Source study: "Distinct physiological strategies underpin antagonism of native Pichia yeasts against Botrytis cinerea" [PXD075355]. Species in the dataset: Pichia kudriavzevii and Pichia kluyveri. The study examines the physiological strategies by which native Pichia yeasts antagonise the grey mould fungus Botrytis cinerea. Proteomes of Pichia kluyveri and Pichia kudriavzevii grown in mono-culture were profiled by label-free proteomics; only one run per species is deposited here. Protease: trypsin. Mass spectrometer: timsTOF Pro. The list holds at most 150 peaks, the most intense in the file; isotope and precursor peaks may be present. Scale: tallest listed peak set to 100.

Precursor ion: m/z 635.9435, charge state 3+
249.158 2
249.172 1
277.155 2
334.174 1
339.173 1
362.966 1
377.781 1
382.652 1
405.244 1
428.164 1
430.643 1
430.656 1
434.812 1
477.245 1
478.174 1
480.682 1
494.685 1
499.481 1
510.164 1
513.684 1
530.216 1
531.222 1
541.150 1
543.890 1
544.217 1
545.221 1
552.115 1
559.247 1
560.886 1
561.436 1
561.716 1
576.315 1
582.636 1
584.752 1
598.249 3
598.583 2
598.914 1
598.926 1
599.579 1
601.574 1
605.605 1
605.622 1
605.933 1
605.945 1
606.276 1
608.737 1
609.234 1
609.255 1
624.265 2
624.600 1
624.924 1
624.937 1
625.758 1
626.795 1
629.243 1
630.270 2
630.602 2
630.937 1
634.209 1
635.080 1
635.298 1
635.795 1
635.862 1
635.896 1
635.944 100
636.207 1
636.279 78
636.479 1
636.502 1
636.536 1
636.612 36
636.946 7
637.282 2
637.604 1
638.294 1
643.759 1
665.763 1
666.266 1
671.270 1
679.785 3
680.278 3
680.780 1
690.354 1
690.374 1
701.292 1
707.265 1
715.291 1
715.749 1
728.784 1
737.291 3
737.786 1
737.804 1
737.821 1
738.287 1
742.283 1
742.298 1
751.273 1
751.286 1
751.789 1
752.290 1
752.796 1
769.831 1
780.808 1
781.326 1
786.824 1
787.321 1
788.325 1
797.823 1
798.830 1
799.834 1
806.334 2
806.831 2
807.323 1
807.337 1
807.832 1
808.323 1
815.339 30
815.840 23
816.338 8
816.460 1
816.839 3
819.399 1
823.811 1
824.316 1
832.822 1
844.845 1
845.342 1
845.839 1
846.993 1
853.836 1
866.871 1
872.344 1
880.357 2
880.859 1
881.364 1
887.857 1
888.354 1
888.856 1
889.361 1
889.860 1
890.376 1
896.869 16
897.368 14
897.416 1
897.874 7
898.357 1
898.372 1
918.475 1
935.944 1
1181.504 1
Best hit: LYGVDC(cam)NQVENVMQAK with a calcium ion in place of two protons (+37.947 Da) (unlocalised) (confidence 90%)
Protein's organism: Pichia kluyveri
Fragment ions: 249.158 a2, 277.155 b2, 334.174 b3, 477.245 y4, 543.890 y14^3, 576.315 y5, 598.249 y15^3, 598.583 y15^3 iso1, 598.914 y15^3 iso2, 630.270 parent-17^3, 630.602 parent-17^3 iso1, 630.937 parent-17^3 iso2, 635.944 parent^3, 636.279 parent^3 iso1, 690.374 y6, 728.784 y12-17^2, 737.291 y12^2, 737.786 y12^2 iso1, 738.287 y12^2 iso2, 786.824 y13^2, 787.321 y13^2 iso1, 806.334 y14-18^2, 806.831 y14-17^2, 807.337 y14-17^2 iso1, 807.832 y14-17^2 iso2, 815.339 y14^2, 815.840 y14^2 iso1, 816.338 y14^2 iso2, 816.839 y14^2 iso3, 819.399 y7, 887.857 y15-18^2, 888.354 y15-18^2 iso1, 888.856 y15-18^2 iso2, 896.869 y15^2, 897.368 y15^2 iso1, 897.874 y15^2 iso2, 898.372 y15^2 iso3, 918.475 y8